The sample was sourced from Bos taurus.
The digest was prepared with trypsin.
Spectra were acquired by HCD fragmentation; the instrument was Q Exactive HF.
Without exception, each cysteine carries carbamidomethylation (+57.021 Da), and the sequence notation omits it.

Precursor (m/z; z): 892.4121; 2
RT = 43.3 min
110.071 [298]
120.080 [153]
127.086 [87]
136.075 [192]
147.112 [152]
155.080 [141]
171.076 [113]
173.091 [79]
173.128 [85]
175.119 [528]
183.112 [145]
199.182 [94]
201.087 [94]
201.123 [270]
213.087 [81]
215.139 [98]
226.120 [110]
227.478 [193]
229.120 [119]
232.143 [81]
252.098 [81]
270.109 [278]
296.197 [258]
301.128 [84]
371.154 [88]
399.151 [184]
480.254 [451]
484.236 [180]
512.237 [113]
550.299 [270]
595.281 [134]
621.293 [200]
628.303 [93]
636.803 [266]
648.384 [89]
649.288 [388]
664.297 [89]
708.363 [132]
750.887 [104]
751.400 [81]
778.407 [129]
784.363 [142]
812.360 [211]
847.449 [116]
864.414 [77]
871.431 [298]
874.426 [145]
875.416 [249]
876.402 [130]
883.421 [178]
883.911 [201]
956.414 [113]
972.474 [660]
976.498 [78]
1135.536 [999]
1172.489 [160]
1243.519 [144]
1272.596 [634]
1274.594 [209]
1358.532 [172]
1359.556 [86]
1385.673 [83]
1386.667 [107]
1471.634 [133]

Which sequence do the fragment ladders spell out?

The neutral mass of the precursor (m/z 892.4121, 2+) is 1782.810 Da.

Series: y; read from: C-terminus; start: water plus a proton (19.018):
y1 175.119: +156.101 = R
y2 232.143: +57.024 = G
y4 480.254: +248.111 = a gap that fits F + T (order open)
y5 595.281: +115.027 = D
y6 708.363: +113.082 = L/I
y7 871.431: +163.068 = Y
y8 972.474: +101.043 = T
y9 1135.536: +163.062 = Y
y10 1272.596: +137.060 = H
y11 1385.673: +113.077 = L/I
Whole peptide (MH+) minus the last y ion: 398.14 = an open gap

From a start of one proton (1.007), the b ions read from the N-terminal end:
b2 155.080: +154.073 = a gap that fits G + P (order open)
b3 270.109: +115.029 = D
b4 399.151: +129.042 = E
b5 512.237: +113.086 = L/I
b6 649.288: +137.051 = H
b7 812.360: +163.072 = Y

The steps fix [154.073 Da]DELHYTYLD[248.111 Da]GR, where a mass stands for residues that they leave open. I and L are not distinguished.

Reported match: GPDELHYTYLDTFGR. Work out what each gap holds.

154.073: GP, 154.074 by calculation
248.111: TF, 248.116 by calculation
The whole peptide comes to 1782.821 Da, against 1782.810 measured.

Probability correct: 0.99
Ions assigned:
immonium H: 110.07
immonium F: 120.08
a2: 127.09
immonium Y: 136.08
b2: 155.08
y1: 175.12
internal-PD: 213.09
y2: 232.14
b3-H2O: 252.10
b3: 270.11
internal-HY: 301.13
a4: 371.15
b4: 399.15
y4: 480.25
a5: 484.24
b5: 512.24
y5: 595.28
a6: 621.29
y10++: 636.80
b6: 649.29
y6: 708.36
a7: 784.36
b7: 812.36
y7: 871.43
precursor-H2O++: 883.42
precursor-NH3++: 883.91
y8: 972.47
y9: 1135.54
y10: 1272.60
y11: 1385.67
y11 iso1: 1386.67